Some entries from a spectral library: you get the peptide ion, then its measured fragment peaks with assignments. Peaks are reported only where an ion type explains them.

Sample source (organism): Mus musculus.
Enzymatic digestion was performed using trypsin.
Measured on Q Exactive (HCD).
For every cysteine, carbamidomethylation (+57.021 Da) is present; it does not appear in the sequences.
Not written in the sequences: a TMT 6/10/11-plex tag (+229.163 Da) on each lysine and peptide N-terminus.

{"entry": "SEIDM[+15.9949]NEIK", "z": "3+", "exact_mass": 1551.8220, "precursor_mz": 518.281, "moz": [935.434, 871.434, 821.389, 757.391, 732.443, 715.417, 674.355, 656.344, 618.400, 600.391, 559.328, 541.317, 531.333, 489.359, 446.244, 418.249, 376.275, 359.250, 317.202, 289.207, 263.069, 262.085, 244.093, 230.170, 226.082, 216.098, 102.055], "i": [2, 3, 11, 6, 5, 2, 76, 3, 8, 8, 28, 5, 10, 65, 53, 8, 100, 3, 7, 3, 9, 3, 5, 30, 10, 3, 9], "label": ["b6", "b6-CH4SO", "b5", "b5-CH4SO", "y4", "y4-NH3", "b4", "b4-H2O", "y3", "y3-H2O", "b3", "b3-H2O", "a3", "y2", "b2", "a2", "y1", "y1-NH3", "b1", "a1", "int(DM[+15.9949])", "int(M[+15.9949]N)", "int(NE)", "intact tag", "int(NE-H2O)", "int(NE-CO)", "Imm-E"]}
P(correct): 0.99

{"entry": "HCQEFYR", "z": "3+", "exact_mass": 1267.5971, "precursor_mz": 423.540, "moz": [742.350, 725.324, 614.293, 596.281, 527.259, 499.264, 485.250, 468.223, 367.229, 339.234, 338.182, 328.162, 321.155, 277.117, 264.133, 230.170, 184.118, 175.119, 158.092, 136.076, 133.043, 120.081, 112.087, 110.071, 102.055, 101.071], "i": [7, 24, 24, 12, 16, 7, 35, 6, 79, 37, 29, 6, 22, 6, 10, 100, 28, 72, 19, 65, 79, 43, 11, 29, 9, 21], "label": ["y5", "y5-NH3", "y4", "y4-H2O", "b2", "a2", "y3", "y3-NH3", "b1", "a1", "y2", "b3²⁺", "y2-NH3", "int(EF)", "b2²⁺", "intact tag", "b1²⁺", "y1", "y1-NH3", "Imm-Y", "Imm-C(cam)", "Imm-F", "Imm-R-NH3", "Imm-H", "Imm-E", "Imm-Q"]}
P(correct): 0.99

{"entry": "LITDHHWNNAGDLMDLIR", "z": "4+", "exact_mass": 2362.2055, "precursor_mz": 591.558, "moz": [946.529, 932.484, 918.532, 875.465, 809.471, 802.393, 793.881, 791.461, 781.475, 760.437, 744.881, 716.369, 680.850, 672.411, 672.343, 647.353, 623.829, 614.825, 566.808, 557.385, 516.313, 499.287, 473.768, 464.763, 456.338, 454.236, 416.222, 405.239, 401.286, 384.259, 360.158, 343.254, 324.145, 315.259, 301.129, 296.150, 288.203, 275.125, 271.176, 247.074, 230.170, 229.118, 227.175, 201.123, 199.180, 175.119, 159.091, 158.092, 110.071, 104.053], "i": [10, 15, 4, 7, 48, 15, 10, 5, 10, 20, 4, 5, 23, 70, 7, 57, 20, 4, 12, 4, 69, 4, 32, 5, 14, 11, 6, 7, 55, 5, 15, 21, 7, 5, 4, 5, 15, 9, 14, 11, 17, 12, 4, 18, 7, 54, 20, 10, 100, 27], "label": ["b6", "y8", "a6", "y7", "b5", "b12²⁺", "b12-NH3²⁺", "b5-H2O", "a5", "y6", "b11²⁺", "b10²⁺", "b9²⁺", "b4", "b9-NH3²⁺", "y5", "b8²⁺", "b8-H2O²⁺", "b7²⁺", "b3", "y4", "y4-NH3", "b6²⁺", "b6-H2O²⁺", "b2", "b9³⁺", "b8³⁺", "b5²⁺", "y3", "y3-NH3", "int(DLM)", "b1", "int(HW)", "a1", "int(WN)", "int(HW-CO)", "y2", "int(HH)", "y2-NH3", "int(MD)", "intact tag", "int(DL)", "int(LI)", "int(DL-CO)", "int(LI-CO)", "y1", "Imm-W", "y1-NH3", "Imm-H", "Imm-M"]}
P(correct): 0.99

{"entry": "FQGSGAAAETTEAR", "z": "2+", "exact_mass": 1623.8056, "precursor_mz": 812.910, "moz": [1231.565, 1120.519, 1048.523, 919.477, 848.447, 777.411, 706.371, 577.293, 505.297, 477.302, 377.238, 349.243, 246.156, 230.170, 229.129, 175.119, 158.092, 112.087], "i": [7, 7, 8, 7, 19, 13, 7, 11, 22, 8, 38, 24, 66, 100, 11, 53, 13, 9], "label": ["y13-NH3", "y12", "b9", "b8", "b7", "b6", "b5", "y5", "b2", "a2", "b1", "a1", "y2", "intact tag", "y2-NH3", "y1", "y1-NH3", "Imm-R-NH3"]}
P(correct): 0.99

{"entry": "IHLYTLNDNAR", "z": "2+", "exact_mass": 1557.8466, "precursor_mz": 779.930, "moz": [1216.605, 1199.662, 1079.546, 970.591, 966.462, 949.438, 857.507, 839.496, 803.399, 756.459, 728.463, 702.351, 608.805, 600.333, 593.396, 589.267, 572.241, 565.401, 480.312, 475.225, 458.200, 452.318, 429.257, 420.252, 414.212, 360.198, 343.254, 343.173, 315.259, 251.150, 246.156, 230.170, 230.077, 229.129, 223.155, 186.087, 175.119, 158.092, 136.075, 112.087, 110.071], "i": [36, 4, 24, 3, 32, 2, 6, 5, 12, 10, 3, 6, 4, 4, 22, 5, 4, 5, 43, 5, 3, 10, 4, 12, 4, 54, 47, 9, 40, 19, 6, 100, 4, 4, 14, 3, 30, 9, 5, 5, 27], "label": ["y10", "b8", "y9", "b6", "y8", "y8-NH3", "b5", "b5-H2O", "y7", "b4", "a4", "y6", "y10²⁺", "b8²⁺", "b3", "y5", "y5-NH3", "a3", "b2", "y4", "y4-NH3", "a2", "b5²⁺", "b5-H2O²⁺", "int(HLY)", "y3", "b1", "y3-NH3", "a1", "int(HL)", "y2", "intact tag", "int(ND)", "y2-NH3", "int(HL-CO)", "int(NA)", "y1", "y1-NH3", "Imm-Y", "Imm-R-NH3", "Imm-H"]}
P(correct): 0.99